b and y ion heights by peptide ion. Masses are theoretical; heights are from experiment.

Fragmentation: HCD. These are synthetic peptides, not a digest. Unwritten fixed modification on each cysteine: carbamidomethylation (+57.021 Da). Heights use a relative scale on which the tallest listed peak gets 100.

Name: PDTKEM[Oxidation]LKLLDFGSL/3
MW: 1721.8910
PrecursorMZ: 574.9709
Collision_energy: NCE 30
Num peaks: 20
132.102 100 y1
213.087 15 b2
219.134 67 y2
276.155 5 y3
314.135 6 b3
416.199 2 b7++
442.230 5 b4
480.247 6 b8++
536.789 8 b9++
593.331 15 b10++
650.844 22 b11++
651.335 13 y6
718.308 5 b6
724.379 10 b12++
752.889 22 b13++
755.913 4 y13++
764.419 7 y7
796.405 20 b14++
831.392 11 b7
959.487 3 b8

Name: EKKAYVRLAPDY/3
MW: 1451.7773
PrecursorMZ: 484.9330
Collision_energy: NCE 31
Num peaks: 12
182.081 100 y1
258.145 3 b2
297.108 13 y2
386.240 4 b3
394.161 12 y3
438.259 3 b7++
457.277 6 b4
494.801 3 b8++
530.319 52 b9++
578.846 6 b10++
636.359 47 b11++
1059.631 1 b9

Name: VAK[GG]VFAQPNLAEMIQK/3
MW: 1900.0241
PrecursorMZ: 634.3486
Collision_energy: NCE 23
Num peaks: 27
147.113 8 y1
171.113 9 b2
275.171 2 y2
365.716 7 b6++
413.251 9 b3
429.745 16 b7++
478.272 2 b8++
512.319 8 b4
519.296 7 y4
522.281 100 y9++
535.293 7 b9++
586.311 5 y10++
591.835 12 b10++
627.354 2 b11++
648.339 14 y5
659.388 9 b5
691.875 2 b12++
695.363 5 y12++
719.376 37 y6
730.425 17 b6
744.898 4 y13++
832.460 14 y7
858.483 44 b7
865.967 17 y14++
901.485 6 y15++
946.503 6 y8
1043.555 51 y9

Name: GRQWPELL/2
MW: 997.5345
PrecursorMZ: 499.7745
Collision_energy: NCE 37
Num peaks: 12
132.102 43 y1
214.130 10 b2
245.186 26 y2
264.638 4 b4++
313.164 13 b5++
342.188 16 b3
377.685 2 b6++
471.281 2 y4
528.268 39 b4
625.320 4 b5
754.363 100 b6
867.447 8 b7